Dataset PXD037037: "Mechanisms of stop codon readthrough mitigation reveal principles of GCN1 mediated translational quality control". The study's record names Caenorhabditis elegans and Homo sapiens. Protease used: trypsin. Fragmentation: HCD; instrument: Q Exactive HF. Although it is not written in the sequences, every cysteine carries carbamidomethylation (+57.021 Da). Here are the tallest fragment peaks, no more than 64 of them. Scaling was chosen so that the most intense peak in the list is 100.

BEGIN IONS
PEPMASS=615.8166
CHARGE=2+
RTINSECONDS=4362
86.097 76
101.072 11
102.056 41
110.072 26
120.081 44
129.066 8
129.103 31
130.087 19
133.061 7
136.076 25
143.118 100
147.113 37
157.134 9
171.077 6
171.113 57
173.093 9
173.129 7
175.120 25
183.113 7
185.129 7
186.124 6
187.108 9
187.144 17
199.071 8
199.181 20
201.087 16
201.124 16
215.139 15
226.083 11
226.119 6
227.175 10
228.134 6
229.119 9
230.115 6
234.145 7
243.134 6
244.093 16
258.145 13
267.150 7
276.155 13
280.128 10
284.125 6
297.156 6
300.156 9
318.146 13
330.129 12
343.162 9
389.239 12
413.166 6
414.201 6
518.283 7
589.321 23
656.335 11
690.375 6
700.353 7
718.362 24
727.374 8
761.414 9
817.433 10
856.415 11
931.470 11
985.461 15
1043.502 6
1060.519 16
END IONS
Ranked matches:
  AVENVEAELEK - very strong, 99%
Mods: none
Formula: C52H87N13O21
Calculated monoisotopic mass: 1229.6139 Da
Precursor error: +3.8 ppm
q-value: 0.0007
Organism: Caenorhabditis elegans
Precursor neutral mass: 1229.619 Da
Order not fixed by the main ion series: A1-V2
Labelled peaks: 86.097 immonium L/I; 102.056 immonium E; 129.103 y1-H2O; 130.087 y1-NH3; 143.118 a2; 147.113 y1; 171.113 b2; 173.093 int EA-CO; 201.087 int EA; 201.124 int VE-CO; 215.139 int EL-CO; 226.083 int EN-H2O; 229.119 int VE; 243.134 int EL; 244.093 int EN; 258.145 y2-H2O; 276.155 y2; 300.156 b3; 330.129 int EAE; 343.162 int VEN; 389.239 y3; 414.201 b4; 518.283 y4; 589.321 y5; 700.353 y6-H2O; 718.362 y6; 817.433 y7; 931.470 y8; 1060.519 y9